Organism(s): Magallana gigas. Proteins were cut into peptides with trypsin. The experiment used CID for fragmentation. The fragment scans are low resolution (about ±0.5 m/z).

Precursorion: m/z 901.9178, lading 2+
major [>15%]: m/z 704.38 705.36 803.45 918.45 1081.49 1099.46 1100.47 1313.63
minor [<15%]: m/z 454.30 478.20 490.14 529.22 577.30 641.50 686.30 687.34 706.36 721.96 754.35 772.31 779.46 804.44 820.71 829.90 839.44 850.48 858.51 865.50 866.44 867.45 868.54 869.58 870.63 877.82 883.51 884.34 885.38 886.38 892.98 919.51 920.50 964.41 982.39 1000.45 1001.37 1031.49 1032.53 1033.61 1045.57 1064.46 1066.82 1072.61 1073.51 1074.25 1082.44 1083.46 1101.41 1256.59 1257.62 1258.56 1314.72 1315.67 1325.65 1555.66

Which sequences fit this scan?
{"SGTDEGPQLDVPETETK": "99%"}

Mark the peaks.
y6+ 704.38; b11+ 1099.46; y6+ 13C 705.36; y8+ 918.45; b11-H2O+ 1081.49; y12+ 1313.63; b11+ 13C 1100.47; y7+ 803.45; y11+ 1256.59; precursor-H2O++ 892.98; b9+ 885.38; y11+ 13C 1257.62; b10+ 1000.45; y9+ 1031.49; y12+ 13C 1314.72; y8+ 13C 919.51; y7+ 13C 804.44; b9-H2O+ 867.45; b10+ 13C 1001.37; y9+ 13C 1032.53; y6-H2O+ 686.30; b10-H2O+ 982.39; y13++ 721.96; b15+ 1555.66; b8+ 772.31; b6-H2O+ 529.22; y16++ 858.51; y4+ 478.20; b5+ 490.14; y15++ 829.90; y14++ 779.46; b8-H2O+ 754.35; b9-H2O+ 13C 868.54; b9+ 13C 886.38; b13+ 1325.65